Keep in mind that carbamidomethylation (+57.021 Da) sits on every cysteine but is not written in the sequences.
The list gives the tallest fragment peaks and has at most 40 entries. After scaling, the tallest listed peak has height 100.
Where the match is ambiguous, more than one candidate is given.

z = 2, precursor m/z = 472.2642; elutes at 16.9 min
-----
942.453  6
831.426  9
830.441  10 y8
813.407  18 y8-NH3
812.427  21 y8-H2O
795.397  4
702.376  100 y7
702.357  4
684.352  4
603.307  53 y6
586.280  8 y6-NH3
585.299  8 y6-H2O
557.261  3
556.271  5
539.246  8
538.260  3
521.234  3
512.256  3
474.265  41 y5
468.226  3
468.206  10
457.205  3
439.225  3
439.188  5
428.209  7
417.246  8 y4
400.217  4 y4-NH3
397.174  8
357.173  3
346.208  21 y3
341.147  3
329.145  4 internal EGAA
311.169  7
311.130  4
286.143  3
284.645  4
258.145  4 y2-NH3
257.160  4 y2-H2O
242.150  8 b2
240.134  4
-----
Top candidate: LQVEGAAQK
Posterior probability: 99%
Other candidates: none found
Modified residues: none
Mass error: +0.4 ppm
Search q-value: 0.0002
Protein: UPF0337 protein CC_0938 (CC_0938, Q9A9N8)
Precursor neutral mass: 942.514 Da
Residues the ladder does not order: A7-K9

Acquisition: The sample is from Caulobacter vibrioides NA1000. Sample details: strain: NA1000; material: whole cells. Digestion of the proteins employed trypsin. Acquisition instrument: timsTOF Pro.